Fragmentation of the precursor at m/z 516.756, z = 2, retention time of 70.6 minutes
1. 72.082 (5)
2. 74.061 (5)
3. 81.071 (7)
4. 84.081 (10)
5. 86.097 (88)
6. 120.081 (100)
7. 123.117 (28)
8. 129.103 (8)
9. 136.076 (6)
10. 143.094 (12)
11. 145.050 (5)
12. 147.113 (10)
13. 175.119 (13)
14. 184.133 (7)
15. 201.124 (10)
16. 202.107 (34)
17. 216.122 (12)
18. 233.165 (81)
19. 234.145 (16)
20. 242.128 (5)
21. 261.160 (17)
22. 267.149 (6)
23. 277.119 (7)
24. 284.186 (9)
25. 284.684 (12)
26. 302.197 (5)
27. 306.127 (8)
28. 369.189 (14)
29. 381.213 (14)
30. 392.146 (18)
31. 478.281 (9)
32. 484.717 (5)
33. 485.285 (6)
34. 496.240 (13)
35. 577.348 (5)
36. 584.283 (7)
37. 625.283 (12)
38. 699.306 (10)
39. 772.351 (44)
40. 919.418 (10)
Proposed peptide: LFFEDFSK
Certainty: very strong, 99%
Chemical formula: C51H69N9O14
Calculated monoisotopic mass: 1031.4964 Da
Intensity explained: 65%
Bonds covered: 7 of 7
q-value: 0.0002
Order not shown by the fragments: none
Marked peaks:
1. 72.082 (5) "none"
2. 74.061 (5) "none"
3. 81.071 (7) "none"
4. 84.081 (10) "imm. K-NH3"
5. 86.097 (88) "imm. L/I"
6. 120.081 (100) "imm. F"
7. 123.117 (28) "none"
8. 129.103 (8) "y_1-H2O"
9. 136.076 (6) "none"
10. 143.094 (12) "none"
11. 145.050 (5) "none"
12. 147.113 (10) "y_1"
13. 175.119 (13) "none"
14. 184.133 (7) "none"
15. 201.124 (10) "none"
16. 202.107 (34) "none"
17. 216.122 (12) "none"
18. 233.165 (81) "a_2"
19. 234.145 (16) "y_2"
20. 242.128 (5) "none"
21. 261.160 (17) "b_2"
22. 267.149 (6) "none"
23. 277.119 (7) "internal FE"
24. 284.186 (9) "none"
25. 284.684 (12) "none"
26. 302.197 (5) "none"
27. 306.127 (8) "none"
28. 369.189 (14) "none"
29. 381.213 (14) "y_3"
30. 392.146 (18) "internal FED"
31. 478.281 (9) "none"
32. 484.717 (5) "none"
33. 485.285 (6) "none"
34. 496.240 (13) "y_4"
35. 577.348 (5) "none"
36. 584.283 (7) "none"
37. 625.283 (12) "y_5"
38. 699.306 (10) "none"
39. 772.351 (44) "y_6"
40. 919.418 (10) "y_7"

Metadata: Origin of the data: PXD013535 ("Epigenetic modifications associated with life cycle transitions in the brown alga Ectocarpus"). Sample source (organism): Ectocarpus siliculosus. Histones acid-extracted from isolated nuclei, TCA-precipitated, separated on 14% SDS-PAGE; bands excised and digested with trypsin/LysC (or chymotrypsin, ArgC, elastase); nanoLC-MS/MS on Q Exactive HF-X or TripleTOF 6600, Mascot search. Sample conditions: strain: Ec32; material: histones from isolated nuclei; extract: acid-extracted histones, SDS-PAGE gel band, protease digest. Enzymatic digestion was performed using trypsin. Spectra from Q Exactive HF-X, fragmentation method HCD.